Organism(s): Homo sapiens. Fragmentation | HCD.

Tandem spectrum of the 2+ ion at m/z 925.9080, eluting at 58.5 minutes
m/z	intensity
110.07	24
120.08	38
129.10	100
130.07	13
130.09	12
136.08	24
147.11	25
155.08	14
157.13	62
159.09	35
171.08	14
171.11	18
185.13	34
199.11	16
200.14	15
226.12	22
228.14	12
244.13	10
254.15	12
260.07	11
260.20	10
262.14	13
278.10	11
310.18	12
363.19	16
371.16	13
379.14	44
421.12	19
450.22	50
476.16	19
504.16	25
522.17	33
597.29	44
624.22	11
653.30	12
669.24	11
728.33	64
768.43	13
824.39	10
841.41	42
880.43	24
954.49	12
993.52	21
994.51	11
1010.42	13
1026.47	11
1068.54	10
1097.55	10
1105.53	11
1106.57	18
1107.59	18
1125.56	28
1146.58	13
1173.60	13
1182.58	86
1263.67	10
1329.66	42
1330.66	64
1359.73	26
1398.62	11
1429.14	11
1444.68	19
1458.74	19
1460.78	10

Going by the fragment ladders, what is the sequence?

Precursor record: m/z 925.9080 | charge 2+ | neutral mass 1849.801 Da.

y ions: C-terminus first, starting mass water plus a proton (19.018):
y1 147.11: +128.09 = K
y2 262.14: +115.03 = D
y3 363.19: +101.05 = T
y4 450.22: +87.03 = S
y5 597.29: +147.07 = F
y6 728.33: +131.04 = M
y7 841.41: +113.08 = L/I
y8 954.49: +113.08 = L/I
y9 1068.54: +114.05 = N
y10 1125.56: +57.02 = G
y11 1182.58: +57.02 = G
y12 1329.66: +147.08 = F
y13 1444.68: +115.02 = D
MH+ - last y ion: 406.13 = a stretch of undetermined residues

b series, N-terminal residue first, counted from a proton (1.007):
b ion 260.07: +259.06 = a stretch of undetermined residues
b ion 522.17: +262.10 = possibly D + F, or M + M
b ion 669.24: +147.07 = F

From b 260.07, y 1444.68 and the neutral mass: 147.07 = F

Combined: [259.06]FDFGGNLLMFSTDK. These steps give only the mass of each gap. Read L as L or I.

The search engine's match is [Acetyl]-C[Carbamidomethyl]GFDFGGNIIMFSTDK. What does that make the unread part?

Gap 259.06 -> [Acetyl]-C[Carbamidomethyl]G (259.063)
Peptide mass: 1849.802 Da (calculated).

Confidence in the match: secure
Assigned peaks:
129.10 → y1-H2O
1182.58 → y11
1330.66 → y12 isotope
728.33 → y6
450.22 → y4
597.29 → y5
379.14 → a3
1329.66 → y12
841.41 → y7
120.08 → F immonium
522.17 → b4
1125.56 → y10
147.11 → y1
504.16 → b4-H2O
1444.68 → y13
363.19 → y3
200.14 → int. NI-CO
262.14 → y2
228.14 → int. NI
954.49 → y8
130.09 → y1-NH3
260.07 → b2
669.24 → b5
1068.54 → y9
824.39 → y7-NH3
244.13 → y2-H2O